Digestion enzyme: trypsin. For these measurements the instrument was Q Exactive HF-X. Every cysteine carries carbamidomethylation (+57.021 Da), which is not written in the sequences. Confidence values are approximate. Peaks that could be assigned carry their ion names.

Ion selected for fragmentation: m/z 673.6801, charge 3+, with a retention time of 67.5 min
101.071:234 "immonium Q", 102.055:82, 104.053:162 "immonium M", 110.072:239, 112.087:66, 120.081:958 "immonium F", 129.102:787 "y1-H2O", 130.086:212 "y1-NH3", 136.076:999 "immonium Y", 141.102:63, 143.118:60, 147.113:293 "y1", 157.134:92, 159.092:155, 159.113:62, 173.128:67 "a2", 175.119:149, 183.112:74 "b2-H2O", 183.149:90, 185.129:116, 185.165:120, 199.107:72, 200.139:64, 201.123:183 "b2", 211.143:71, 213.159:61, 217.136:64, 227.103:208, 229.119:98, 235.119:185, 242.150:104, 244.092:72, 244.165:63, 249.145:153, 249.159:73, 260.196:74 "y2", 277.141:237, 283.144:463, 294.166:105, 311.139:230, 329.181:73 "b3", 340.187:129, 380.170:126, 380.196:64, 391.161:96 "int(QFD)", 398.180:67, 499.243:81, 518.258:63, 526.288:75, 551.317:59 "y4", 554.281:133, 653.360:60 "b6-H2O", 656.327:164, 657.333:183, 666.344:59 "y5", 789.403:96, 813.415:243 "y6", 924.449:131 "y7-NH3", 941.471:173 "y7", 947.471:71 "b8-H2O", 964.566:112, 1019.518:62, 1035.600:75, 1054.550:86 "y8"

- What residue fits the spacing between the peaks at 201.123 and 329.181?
  Peak-to-peak difference 128.058; matches glutamine (Q), residue mass 128.059.

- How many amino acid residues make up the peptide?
  The peptide is 16 residues long.

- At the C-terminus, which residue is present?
  Lysine [K].

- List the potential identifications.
  LSQLQTYMIQFDQYIK (99%)

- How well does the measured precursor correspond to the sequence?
  Calc. m/z 673.6800, error +0.1 ppm.

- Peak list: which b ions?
  b2 and b3.

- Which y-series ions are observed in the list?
  y1, y2, y4, y5, y6, y7 and y8.

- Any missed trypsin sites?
  None were missed.